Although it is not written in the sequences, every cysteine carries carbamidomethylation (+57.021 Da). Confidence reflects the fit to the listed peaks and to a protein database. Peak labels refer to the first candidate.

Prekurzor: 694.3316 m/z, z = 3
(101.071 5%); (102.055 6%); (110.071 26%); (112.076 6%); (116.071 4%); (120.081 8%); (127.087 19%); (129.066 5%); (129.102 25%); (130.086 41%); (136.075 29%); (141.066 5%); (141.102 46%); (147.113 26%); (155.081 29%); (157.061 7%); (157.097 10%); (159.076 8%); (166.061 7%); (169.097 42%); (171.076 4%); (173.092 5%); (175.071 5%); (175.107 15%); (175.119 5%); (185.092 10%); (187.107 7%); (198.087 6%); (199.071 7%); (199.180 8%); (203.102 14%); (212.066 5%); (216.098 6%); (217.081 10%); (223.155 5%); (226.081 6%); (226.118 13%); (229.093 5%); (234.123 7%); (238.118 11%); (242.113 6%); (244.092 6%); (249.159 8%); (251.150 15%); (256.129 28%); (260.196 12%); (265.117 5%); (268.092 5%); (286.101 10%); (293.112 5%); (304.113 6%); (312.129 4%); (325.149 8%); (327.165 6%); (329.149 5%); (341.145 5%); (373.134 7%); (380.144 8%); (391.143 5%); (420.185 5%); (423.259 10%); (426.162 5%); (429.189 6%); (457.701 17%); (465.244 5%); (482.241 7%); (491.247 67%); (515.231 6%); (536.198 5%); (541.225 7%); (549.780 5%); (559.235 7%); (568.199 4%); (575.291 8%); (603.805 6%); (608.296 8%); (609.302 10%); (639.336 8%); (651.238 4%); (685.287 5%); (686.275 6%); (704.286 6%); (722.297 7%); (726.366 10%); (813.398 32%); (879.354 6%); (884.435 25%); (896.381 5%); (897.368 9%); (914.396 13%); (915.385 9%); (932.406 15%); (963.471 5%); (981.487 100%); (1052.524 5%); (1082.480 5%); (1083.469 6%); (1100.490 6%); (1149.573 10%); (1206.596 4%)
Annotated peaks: 147.113 is y(1) | 260.196 is y(2) | 423.259 is y(3) | 639.336 is y(5) | 726.366 is y(6) | 813.398 is y(7) | 884.435 is y(8) | 981.487 is y(9) | 491.247 is y(9)++ | 1052.524 is y(10) | 1149.573 is y(11) | 575.291 is y(11)++ | 1206.596 is y(12) | 603.805 is y(12)++ | 203.102 is b(2) | 932.406 is b(10) | 1100.490 is b(12) | 129.102 is y(1)-H2O | 130.086 is y(1)-NH3 | 963.471 is y(9)-H2O | 482.241 is y(9)-H2O++ | 185.092 is b(2)-H2O | 242.113 is b(3)-H2O | 685.287 is b(7)-H2O | 686.275 is b(7)-NH3 | 914.396 is b(10)-H2O | 915.385 is b(10)-NH3 | 1082.480 is b(12)-H2O | 1083.469 is b(12)-NH3 | 175.107 is a(2) | 127.087 is internal-GP-CO | 141.066 is internal-TG-H2O | 141.102 is internal-PA-CO | 155.081 is internal-GP | 157.061 is internal-SS-H2O | 159.076 is internal-TG | 169.097 is internal-PA | 173.092 is internal-TA | 175.071 is internal-SS | 198.087 is internal-NT-H2O | 199.071 is internal-SE-H2O | 216.098 is internal-NT | 217.081 is internal-SE | 226.118 is internal-GPA | 229.093 is internal-NN | 238.118 is internal-TGP-H2O | 256.129 is internal-TGP | 265.117 is internal-EY-CO | 286.101 is internal-SSE-H2O | 293.112 is internal-EY | 304.113 is internal-SSE | 327.165 is internal-ATGP | 380.144 is internal-SEY | 391.143 is internal-SSSE | 559.235 is internal-PASSSE | 102.055 is immonium E | 136.075 is immonium Y
Rank 1: TTGNNNTATGPAPASSSEYIK
Estimated confidence: confident, 99%
Modified residues: none
Error: +1.0 ppm
Cleavages seen: 12 of 20
Organism: Brugia malayi
Measured neutral mass: 2079.973 Da
Residues whose order the peaks leave open: G3-T9, S17-E18

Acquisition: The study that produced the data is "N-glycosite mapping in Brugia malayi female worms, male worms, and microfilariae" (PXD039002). The sample was sourced from Brugia malayi. The study maps N-linked glycosylation sites across the proteome of the filarial parasite Brugia malayi at three host stages: adult female worms, adult male worms and microfilariae. Tryptic peptides were deglycosylated with PNGase F in 18O water, either without enrichment (total) or after Fbs1-GYR enrichment of N-glycopeptides. Each stage sample was a pooled lysate analysed in technical triplicate. Conditions of this sample: material: microfilariae; time: microfilariae; treatment: PNGase F deglycosylation in 18O water; extract: total tryptic peptides (no enrichment). The protease here was trypsin. Acquisition details: instrument Q Exactive, fragmentation HCD.